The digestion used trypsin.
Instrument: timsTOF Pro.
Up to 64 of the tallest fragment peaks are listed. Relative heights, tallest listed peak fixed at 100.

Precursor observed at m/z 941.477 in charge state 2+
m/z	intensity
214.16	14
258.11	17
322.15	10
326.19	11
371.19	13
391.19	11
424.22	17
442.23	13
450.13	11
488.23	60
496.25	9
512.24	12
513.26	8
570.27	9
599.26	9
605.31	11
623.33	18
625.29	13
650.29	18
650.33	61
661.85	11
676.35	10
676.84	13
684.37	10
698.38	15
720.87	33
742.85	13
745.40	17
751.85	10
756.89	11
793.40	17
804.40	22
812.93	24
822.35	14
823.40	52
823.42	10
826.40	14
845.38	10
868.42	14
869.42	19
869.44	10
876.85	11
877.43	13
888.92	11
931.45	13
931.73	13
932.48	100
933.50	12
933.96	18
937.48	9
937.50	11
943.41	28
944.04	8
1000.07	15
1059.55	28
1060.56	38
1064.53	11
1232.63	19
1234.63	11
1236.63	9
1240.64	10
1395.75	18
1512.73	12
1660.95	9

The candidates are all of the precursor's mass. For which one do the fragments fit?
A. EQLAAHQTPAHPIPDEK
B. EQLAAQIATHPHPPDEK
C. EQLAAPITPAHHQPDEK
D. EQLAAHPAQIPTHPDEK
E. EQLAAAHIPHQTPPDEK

D, EQLAAHPAQIPTHPDEK. Counting the matched b and y ions gives 12 for A, 9 for B, 9 for C, 15 for D and 9 for E.

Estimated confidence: high, 99%
Fragment ions: 391.19 y3; 488.23 y4; 625.29 y5; 823.40 y7; 1064.53 y9; 1232.63 y11; 720.87 y13++; 812.93 y15++; 258.11 b2; 371.19 b3; 442.23 b4; 513.26 b5; 650.33 b6; 1059.55 b10; 868.42 b16++; 676.35 y12-H2O++; 676.84 y12-NH3++; 804.40 y15-NH3++; 424.22 b4-H2O; 496.25 b5-NH3; 1240.64 b12-NH3; 932.48 parent-H2O++